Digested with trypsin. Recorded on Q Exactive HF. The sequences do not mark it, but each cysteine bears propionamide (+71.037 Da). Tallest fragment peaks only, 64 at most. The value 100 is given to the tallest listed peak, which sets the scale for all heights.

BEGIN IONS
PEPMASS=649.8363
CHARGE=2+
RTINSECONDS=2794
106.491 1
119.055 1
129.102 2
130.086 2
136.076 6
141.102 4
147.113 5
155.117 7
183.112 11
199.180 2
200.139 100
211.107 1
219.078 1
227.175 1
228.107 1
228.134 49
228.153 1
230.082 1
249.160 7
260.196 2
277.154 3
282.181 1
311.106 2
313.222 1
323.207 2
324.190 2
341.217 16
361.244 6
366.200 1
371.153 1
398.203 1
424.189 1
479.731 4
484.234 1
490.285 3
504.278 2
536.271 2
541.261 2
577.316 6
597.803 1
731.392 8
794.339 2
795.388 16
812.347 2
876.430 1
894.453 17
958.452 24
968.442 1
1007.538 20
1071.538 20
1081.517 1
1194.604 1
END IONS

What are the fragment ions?
129.10 is y1-H2O; 130.09 is y1-NH3; 136.08 is immonium Y; 147.11 is y1; 199.18 is int(IL-CO); 200.14 is a2; 211.11 is b2-NH3; 219.08 is int(M(+15.99)A); 227.18 is int(IL); 228.13 is b2; 249.16 is int(LY-CO); 260.20 is y2; 277.15 is int(LY); 311.11 is int(YM(+15.99)); 313.22 is a3; 323.21 is b3-H2O; 324.19 is b3-NH3; 341.22 is b3; 361.24 is y3; 366.20 is y7-CH4SO^2; 398.20 is y7^2; 424.19 is int(LYM(+15.99)); 479.73 is y8^2; 490.29 is y4; 504.28 is b4; 536.27 is y9^2; 577.32 is y5; 731.39 is y7-CH4SO; 795.39 is y7; 894.45 is y8-CH4SO; 958.45 is y8; 1007.54 is y9-CH4SO; 1071.54 is y9

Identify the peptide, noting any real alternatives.
NILYM(+15.99)ASETIK (prob. 0.99)

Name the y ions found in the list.
y1, y2, y3, y4, y5, y7, y8 and y9.